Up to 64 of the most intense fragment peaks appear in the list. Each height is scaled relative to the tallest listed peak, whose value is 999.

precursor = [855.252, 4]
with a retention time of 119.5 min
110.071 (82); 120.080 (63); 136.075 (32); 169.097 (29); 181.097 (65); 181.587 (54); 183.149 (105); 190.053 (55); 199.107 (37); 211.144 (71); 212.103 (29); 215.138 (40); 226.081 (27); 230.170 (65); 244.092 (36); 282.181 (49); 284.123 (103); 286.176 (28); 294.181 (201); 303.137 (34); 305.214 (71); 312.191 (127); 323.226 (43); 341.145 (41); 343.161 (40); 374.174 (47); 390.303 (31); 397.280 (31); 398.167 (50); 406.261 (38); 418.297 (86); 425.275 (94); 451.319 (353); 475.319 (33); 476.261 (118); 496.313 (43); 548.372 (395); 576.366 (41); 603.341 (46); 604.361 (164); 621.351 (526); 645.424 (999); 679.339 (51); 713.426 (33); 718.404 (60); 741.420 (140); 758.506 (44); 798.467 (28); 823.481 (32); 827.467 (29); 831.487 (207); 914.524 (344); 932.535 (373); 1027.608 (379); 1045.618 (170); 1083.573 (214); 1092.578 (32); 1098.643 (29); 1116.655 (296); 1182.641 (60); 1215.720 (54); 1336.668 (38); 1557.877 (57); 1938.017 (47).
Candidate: [+304.2071]-TSQPITLAVENVGGPADPIAPTIIIPPK[+304.2071] (0.90)
Modifications: a TMTpro tag on the N-terminus and a TMTpro tag on K28 | Chemical formula: C144[13C]14H263N33[15N]4O45 | Calculated mass: 3416.9780 Da | Bond coverage: 13 of 27 | Precursor neutral mass: 3416.979 Da | Order taken from the database: S2-Q3, E10-V12, G13-I24
Fragment ions:
451.319: y1
548.372: y2
645.424: y3
758.506: y4
406.261: b1
621.351: b3
718.404: b4
831.487: b5
932.535: b6
1045.618: b7
1116.655: b8
1215.720: b9
1557.877: b12
603.341: b3-18
914.524: b6-18
1027.608: b7-18
1098.643: b8-18
1938.017: b17-17
169.097: int PA
181.097: int PT-18
183.149: int PI-28
199.107: int PT
211.144: int PI
212.103: int GGP
215.138: int IT
226.081: int EN-18
244.092: int EN
282.181: int PIA
284.123: int PAD
286.176: int TLA
294.181: int PIT-18
312.191: int PIT
341.145: int GPAD
343.161: int VEN
425.275: int PITL
496.313: int PITLA
305.214: intact tag

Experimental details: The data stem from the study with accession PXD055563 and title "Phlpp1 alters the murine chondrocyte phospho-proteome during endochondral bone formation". In terms of species, the sample is from Mus musculus. The sample: material: chondrocytes; extract: total protein (unenriched); fraction: 10. Digestion was done with trypsin. For these measurements the instrument was Orbitrap Fusion Lumos.